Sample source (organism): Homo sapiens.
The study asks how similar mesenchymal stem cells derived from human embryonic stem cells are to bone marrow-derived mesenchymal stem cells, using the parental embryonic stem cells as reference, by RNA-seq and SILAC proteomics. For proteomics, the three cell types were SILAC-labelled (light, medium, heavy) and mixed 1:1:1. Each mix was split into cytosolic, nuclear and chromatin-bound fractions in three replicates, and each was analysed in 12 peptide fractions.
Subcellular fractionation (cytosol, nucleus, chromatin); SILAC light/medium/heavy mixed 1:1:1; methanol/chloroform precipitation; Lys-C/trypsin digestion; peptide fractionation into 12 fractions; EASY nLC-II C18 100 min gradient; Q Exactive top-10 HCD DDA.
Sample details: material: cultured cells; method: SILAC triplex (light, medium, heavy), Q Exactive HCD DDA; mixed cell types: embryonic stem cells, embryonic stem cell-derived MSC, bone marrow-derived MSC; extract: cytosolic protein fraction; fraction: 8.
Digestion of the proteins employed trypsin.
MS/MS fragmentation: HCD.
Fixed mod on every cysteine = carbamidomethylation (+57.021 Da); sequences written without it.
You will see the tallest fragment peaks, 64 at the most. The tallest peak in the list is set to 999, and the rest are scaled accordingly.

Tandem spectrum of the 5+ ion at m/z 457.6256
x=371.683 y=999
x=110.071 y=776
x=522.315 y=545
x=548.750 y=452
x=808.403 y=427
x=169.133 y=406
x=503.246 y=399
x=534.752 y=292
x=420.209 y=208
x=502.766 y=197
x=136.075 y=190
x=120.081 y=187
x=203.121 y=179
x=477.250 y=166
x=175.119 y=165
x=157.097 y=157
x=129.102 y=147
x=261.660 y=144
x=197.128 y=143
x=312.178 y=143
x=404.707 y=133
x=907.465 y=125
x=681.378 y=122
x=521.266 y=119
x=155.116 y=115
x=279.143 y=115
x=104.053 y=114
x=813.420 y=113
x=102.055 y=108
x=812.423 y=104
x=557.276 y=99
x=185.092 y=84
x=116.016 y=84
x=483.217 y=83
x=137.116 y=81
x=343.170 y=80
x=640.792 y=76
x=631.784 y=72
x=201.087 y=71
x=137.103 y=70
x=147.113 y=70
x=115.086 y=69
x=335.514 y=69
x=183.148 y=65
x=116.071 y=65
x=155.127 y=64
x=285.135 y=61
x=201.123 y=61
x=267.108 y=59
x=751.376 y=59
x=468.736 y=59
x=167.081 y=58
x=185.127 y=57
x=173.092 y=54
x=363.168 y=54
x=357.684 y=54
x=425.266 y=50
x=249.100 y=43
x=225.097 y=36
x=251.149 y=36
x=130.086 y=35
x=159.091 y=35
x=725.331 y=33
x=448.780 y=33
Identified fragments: 102.055 is Imm-E, 110.071 is Imm-H, 129.102 is internal VG-CO, 157.097 is internal VG, 167.081 is internal PS-H2O, 169.133 is internal PV-CO, 175.119 is y1, 185.092 is internal PS, 197.128 is internal PV, 251.149 is internal LH, 261.660 is y4++, 279.143 is b4++, 312.178 is y2, 335.514 is y10+++, 343.170 is b5++, 363.168 is b6-NH3++, 371.683 is b6++, 404.707 is y8++, 420.209 is b7++, 425.266 is y3, 468.736 is b8++, 483.217 is internal PVGGGD, 502.766 is y10++, 522.315 is y4, 548.750 is b9++, 557.276 is b4, 631.784 is b11-H2O++, 640.792 is b11++, 725.331 is b6-NH3, 751.376 is y7, 808.403 is y8, 907.465 is y9
Candidate sequences:
1. RREDQGPPCPSPVGGGDPLHR (very high, 99%)
Molecular formula: C94H150N34O31S
Calculated mass: 2283.0927 Da
Error: -0.5 ppm
Intensity explained: 66%
Bonds covered: 14 of 20
Protein match: Polycystin-2 (PKD2, Q13563)
Position in protein: 156-176
Organism: Homo sapiens